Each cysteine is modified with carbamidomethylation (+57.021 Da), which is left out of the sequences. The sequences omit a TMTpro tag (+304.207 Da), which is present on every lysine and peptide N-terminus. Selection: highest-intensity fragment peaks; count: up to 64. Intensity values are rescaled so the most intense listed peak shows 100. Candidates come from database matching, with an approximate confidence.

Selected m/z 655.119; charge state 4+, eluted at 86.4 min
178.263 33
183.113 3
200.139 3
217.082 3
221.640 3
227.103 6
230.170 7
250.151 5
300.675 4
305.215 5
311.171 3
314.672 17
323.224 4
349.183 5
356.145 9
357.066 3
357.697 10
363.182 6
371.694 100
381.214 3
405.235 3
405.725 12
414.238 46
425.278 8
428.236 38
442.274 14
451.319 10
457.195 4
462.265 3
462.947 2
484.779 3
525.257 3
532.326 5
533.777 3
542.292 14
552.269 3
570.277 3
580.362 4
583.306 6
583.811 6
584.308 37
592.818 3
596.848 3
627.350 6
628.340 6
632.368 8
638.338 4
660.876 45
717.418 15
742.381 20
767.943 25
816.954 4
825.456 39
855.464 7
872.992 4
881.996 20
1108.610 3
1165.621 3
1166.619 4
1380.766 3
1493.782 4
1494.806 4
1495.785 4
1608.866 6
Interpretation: HGENIIDTLGAEVDRLEK (very strong)
Chemical formula: C101[13C]14H191N27[15N]4O37; Calculated mass: 2616.4368 Da; Explained intensity: 69%; Bonds covered: 15 of 17; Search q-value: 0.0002; Protein: Proton-coupled zinc antiporter SLC30A9, mitochondrial (Slc30a9, Q5IRJ6); Taxon: Mus musculus; Order not shown by the fragments: V13-D14, R15-L16
Peaks accounted for: 217.082 = int. DT | 221.640 = b1(2+) | 250.151 = b2(2+) | 305.215 = cleaved tag | 314.672 = b3(2+) | 363.182 = b4-17(2+) | 371.694 = b4(2+) | 425.278 = y4(2+) | 428.236 = b5(2+) | 442.274 = b1 | 451.319 = y1 | 484.779 = b6(2+) | 532.326 = y6(2+) | 533.777 = b7-17(2+) | 542.292 = b7(2+) | 580.362 = y2 | 583.811 = b8-18(2+) | 584.308 = b8-17(2+) | 592.818 = b8(2+) | 596.848 = y7(2+) | 628.340 = b3 | 632.368 = y8(2+) | 660.876 = y9(2+) | 717.418 = y10(2+) | 742.381 = b4 | 767.943 = y11(2+) | 825.456 = y12(2+) | 855.464 = b5 | 872.992 = y13-18(2+) | 881.996 = y13(2+) | 1166.619 = b8-18

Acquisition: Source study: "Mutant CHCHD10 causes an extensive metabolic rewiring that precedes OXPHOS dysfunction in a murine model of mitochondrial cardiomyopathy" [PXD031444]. The sample comes from Mus musculus. Sample details: material: heart. Peptides were generated by digestion with trypsin. Measured on Orbitrap Fusion Lumos (HCD).